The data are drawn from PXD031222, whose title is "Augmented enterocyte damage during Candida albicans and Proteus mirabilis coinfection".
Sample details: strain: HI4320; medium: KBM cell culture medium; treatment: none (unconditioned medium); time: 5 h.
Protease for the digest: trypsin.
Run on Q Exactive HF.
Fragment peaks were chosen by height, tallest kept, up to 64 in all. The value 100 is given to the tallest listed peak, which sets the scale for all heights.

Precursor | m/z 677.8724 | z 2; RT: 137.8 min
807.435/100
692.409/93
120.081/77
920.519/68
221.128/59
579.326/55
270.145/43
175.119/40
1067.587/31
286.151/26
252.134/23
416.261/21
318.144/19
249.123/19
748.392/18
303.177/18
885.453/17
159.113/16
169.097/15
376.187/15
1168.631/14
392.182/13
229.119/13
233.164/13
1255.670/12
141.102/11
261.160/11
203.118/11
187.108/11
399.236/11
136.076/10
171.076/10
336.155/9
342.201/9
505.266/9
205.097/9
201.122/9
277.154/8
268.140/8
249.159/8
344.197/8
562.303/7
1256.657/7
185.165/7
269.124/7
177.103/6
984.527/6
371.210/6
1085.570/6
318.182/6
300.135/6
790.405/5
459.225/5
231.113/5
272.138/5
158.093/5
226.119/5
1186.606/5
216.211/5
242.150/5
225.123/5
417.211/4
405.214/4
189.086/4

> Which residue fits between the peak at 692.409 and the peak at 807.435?
Gap of 115.026 observed, consistent with residue mass 115.027 for aspartate (D).

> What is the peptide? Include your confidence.
VSTFLDIYIQR, 0.99

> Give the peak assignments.
120.081 imm. F | 136.076 imm. Y | 158.093 y1-NH3 | 159.113 a2 | 169.097 b2-H2O | 171.076 internal ST-H2O | 175.119 y1 | 187.108 b2 | 189.086 internal ST | 201.122 internal LD-CO | 221.128 internal TF-CO | 229.119 internal LD | 231.113 internal TF-H2O | 233.164 internal FL-CO | 242.150 internal IQ | 249.123 internal TF | 249.159 internal IY-CO | 261.160 internal FL | 270.145 b3-H2O | 277.154 internal IY | 286.151 y2-NH3 | 303.177 y2 | 318.144 internal STF-H2O | 336.155 internal STF | 342.201 internal LDI | 376.187 internal FLD | 392.182 internal DIY | 399.236 y3-NH3 | 405.214 internal YIQ | 416.261 y3 | 417.211 b4-H2O | 505.266 internal LDIY | 562.303 y4-NH3 | 579.326 y4 | 692.409 y5 | 790.405 y6-NH3 | 807.435 y6 | 920.519 y7 | 1067.587 y8 | 1168.631 y9 | 1255.670 y10
Further peaks fit a co-eluting peptide: FGIVEGLMTTVHATTATQR, 3+, precursor 678.35. Ions: 205.097 b2 | 318.182 b3 | 748.392 y7 | 885.453 y8 | 984.527 y9 | 1085.570 y10